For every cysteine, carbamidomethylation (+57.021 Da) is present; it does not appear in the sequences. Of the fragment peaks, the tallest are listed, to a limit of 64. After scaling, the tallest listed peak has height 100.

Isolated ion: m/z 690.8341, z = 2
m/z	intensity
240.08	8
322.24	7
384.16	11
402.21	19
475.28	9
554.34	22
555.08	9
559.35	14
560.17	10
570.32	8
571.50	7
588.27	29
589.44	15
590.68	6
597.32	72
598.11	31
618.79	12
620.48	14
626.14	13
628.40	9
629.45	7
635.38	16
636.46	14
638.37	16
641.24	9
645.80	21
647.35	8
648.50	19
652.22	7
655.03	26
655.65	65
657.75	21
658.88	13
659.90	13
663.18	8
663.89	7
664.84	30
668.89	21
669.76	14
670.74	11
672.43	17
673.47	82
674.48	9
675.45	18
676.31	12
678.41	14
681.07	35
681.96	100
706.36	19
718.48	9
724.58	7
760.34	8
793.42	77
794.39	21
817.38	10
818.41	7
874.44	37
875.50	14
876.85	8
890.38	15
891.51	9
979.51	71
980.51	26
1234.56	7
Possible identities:
* GSEKWSACTQVK | near certain, 99%
PTMs: only the fixed ones
Formula: C58H93N17O20S
Calculated monoisotopic mass: 1379.6503 Da
Protein: Titin (Ttn, A2ASS6)
Protein positions: 27127-27138
Organism: Mus musculus
Peak assignments:
- 681.96: parent-H2O^2+
- 793.42: y7
- 979.51: y8
- 588.27: b5
- 980.51: y8 13C
- 554.34: y9^2+
- 794.39: y7 13C
- 706.36: y6
- 402.21: b4
- 675.45: b6
- 635.38: y5
- 589.44: b5 13C
- 618.79: y10^2+
- 384.16: b4-H2O
- 475.28: y4
- 570.32: b5-H2O
- 647.35: a6
- 1234.56: b11

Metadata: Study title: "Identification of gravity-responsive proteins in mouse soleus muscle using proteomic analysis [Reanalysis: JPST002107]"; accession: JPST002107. Sampled organism(s): Mus musculus. Digested with trypsin. How were the spectra acquired? On LTQ Orbitrap Elite, using CID. Fragments were measured at unit resolution, so match them within 0.5 m/z.